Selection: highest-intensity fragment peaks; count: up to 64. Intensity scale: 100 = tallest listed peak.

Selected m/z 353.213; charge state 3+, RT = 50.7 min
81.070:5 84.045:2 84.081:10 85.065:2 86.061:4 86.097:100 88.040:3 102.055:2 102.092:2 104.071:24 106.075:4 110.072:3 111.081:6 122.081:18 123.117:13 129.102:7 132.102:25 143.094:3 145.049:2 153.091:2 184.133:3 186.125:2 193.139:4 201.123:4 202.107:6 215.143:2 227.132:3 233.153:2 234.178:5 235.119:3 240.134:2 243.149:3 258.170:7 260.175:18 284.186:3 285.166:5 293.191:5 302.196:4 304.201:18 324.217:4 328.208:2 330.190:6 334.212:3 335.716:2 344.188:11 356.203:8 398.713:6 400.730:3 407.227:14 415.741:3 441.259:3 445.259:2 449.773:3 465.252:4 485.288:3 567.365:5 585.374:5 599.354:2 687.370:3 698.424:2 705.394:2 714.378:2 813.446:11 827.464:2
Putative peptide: KEKVNVDII
Chance of being right: 98%
PTMs: none | Formula: C47H84N12O15 | Monoisotopic mass: 1056.6179 Da | Bonds covered: 4 of 8 | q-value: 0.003 | Order taken from the database: K1-N5
Peaks accounted for:
| m/z | ion |
|---|---|
| 84.045 | imm(E-H2O) |
| 84.081 | imm(K-NH3) |
| 86.097 | imm(L/I) |
| 88.040 | imm(D) |
| 102.055 | imm(E) |
| 132.102 | y(1) |
| 240.134 | b(2)-H2O |
| 398.713 | b(7)-NH3++ |
| 407.227 | b(7)++ |
| 599.354 | b(5) |
| 698.424 | b(6) |
| 813.446 | b(7) |

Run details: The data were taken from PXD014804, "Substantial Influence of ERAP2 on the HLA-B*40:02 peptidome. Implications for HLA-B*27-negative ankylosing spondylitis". The sample comes from Homo sapiens. The sample: strain: HMy2.C1R transfected with HLA-B*40:02; material: B lymphoblastoid cells; extract: HLA class I-bound peptides (W6/32 immunoaffinity, acid elution). Enzyme: none (no digestion step). For these measurements the instrument was Q Exactive and fragmentation was done by HCD.